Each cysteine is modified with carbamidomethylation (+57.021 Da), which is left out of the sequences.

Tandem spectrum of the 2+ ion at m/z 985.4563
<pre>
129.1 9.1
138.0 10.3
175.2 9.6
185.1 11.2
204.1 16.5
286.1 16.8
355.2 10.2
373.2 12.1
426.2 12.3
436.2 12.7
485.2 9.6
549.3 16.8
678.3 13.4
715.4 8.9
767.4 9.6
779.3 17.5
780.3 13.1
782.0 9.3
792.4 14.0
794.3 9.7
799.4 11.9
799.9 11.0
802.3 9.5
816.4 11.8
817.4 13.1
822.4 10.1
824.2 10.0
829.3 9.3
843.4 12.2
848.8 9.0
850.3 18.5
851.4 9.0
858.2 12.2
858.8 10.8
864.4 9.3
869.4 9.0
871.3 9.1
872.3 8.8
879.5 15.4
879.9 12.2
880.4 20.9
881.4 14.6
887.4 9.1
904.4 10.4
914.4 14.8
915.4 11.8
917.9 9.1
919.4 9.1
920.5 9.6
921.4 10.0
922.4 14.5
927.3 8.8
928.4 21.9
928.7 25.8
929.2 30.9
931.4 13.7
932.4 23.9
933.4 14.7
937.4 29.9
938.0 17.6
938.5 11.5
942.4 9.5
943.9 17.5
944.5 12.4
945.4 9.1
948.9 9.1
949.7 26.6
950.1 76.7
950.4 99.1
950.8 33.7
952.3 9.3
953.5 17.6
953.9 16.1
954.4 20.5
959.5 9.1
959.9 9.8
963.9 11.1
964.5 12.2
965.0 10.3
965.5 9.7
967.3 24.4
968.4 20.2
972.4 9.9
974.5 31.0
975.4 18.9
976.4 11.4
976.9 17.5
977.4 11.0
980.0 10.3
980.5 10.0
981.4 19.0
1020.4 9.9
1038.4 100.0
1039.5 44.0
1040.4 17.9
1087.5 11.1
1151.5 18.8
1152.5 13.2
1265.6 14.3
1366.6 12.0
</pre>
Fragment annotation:
m/z 175.2: y(1) +R
m/z 436.2: y(3) +NM[Oxidation]
m/z 549.3: y(4) +L
m/z 678.3: y(5) +E
m/z 779.3: y(6) +T
m/z 880.4: y(7) +T
m/z 981.4: y(8) +T
m/z 1038.4: y(9) +G
m/z 1151.5: y(10) +I
m/z 1265.6: y(11) +N
m/z 1366.6: y(12) +T
m/z 799.4: y(14)²⁺ +AC
m/z 286.1: b(3) +N[Deamidated]GI
m/z 373.2: b(4) +S
m/z 932.4: b(9)
m/z 1020.4: y(9)-H2O
m/z 355.2: b(4)-H2O
m/z 426.2: b(5)-H2O
m/z 802.3: b(8)-NH3
m/z 914.4: b(9)-H2O
m/z 881.4: y(7) 13C
m/z 933.4: b(9) 13C
m/z 1039.5: y(9) 13C
m/z 1152.5: y(10) 13C
Proposed sequence: N[Deamidated]GISACTNIGTTTELNM[Oxidation]R
Match probability: 0.98
Mods: deamidation on N1 and oxidation on M17
Chemical formula: C77H132N24O32S2
Calculated monoisotopic mass: 1968.8881 Da
Precursor mass error: +5.1 ppm
Matched intensity: 28%
Bond coverage: 13 of 17
Precursor neutral mass: 1968.898 Da
Residues the ladder does not order: N1-I3, A5-C6, N16-M17

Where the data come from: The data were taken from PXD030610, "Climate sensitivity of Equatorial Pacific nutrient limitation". Conditions of this sample: organism: marine plankton community; material: filtered near-surface seawater particles. Proteins were digested with trypsin. Instrument for these spectra: Orbitrap Fusion. The fragment scans are low resolution (about ±0.5 m/z).